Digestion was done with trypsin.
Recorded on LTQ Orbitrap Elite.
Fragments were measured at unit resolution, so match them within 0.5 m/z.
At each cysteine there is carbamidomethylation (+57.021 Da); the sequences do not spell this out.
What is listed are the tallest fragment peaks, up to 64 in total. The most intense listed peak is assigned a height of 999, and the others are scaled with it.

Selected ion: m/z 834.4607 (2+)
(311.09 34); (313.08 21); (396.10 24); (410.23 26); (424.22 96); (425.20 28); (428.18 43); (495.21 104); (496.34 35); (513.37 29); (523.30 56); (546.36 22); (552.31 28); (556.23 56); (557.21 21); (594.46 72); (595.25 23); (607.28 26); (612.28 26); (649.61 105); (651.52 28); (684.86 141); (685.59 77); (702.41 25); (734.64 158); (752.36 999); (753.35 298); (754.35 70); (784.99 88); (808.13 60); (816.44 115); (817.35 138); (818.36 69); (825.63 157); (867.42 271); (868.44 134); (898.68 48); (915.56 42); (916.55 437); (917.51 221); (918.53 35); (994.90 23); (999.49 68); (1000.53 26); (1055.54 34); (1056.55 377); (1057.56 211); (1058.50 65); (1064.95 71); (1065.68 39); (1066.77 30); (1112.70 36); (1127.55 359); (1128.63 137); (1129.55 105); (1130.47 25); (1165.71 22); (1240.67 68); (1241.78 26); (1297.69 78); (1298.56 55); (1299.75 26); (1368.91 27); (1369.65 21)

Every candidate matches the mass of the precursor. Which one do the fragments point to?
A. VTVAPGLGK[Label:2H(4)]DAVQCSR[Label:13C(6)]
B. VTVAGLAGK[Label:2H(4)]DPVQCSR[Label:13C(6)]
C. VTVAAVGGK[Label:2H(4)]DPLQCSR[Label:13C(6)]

B (VTVAGLAGK[Label:2H(4)]DPVQCSR[Label:13C(6)]).

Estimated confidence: 99%
Fragment annotation:
  556.23 y4
  752.36 y6 +PV
  867.42 y7 +D
  999.49 y8 +K[Label:2H(4)]
  1056.55 y9 +G
  1127.55 y10 +A
  1297.69 y12 +GL
  649.61 y12²⁺
  684.86 y13²⁺ +A
  734.64 y14²⁺ +V
  784.99 y15²⁺ +T
  612.28 b7
  916.55 b10 +GK[Label:2H(4)]D
  1112.70 b12 +PV
  523.30 b6-H2O
  594.46 b7-H2O
  651.52 b8-H2O
  513.37 a6
  825.63 precursor-H2O²⁺
  557.21 y4 isotope
  753.35 y6 isotope
  868.44 y7 isotope
  917.51 b10 isotope
  1000.53 y8 isotope
  1057.56 y9 isotope
  1128.63 y10 isotope
  1298.56 y12 isotope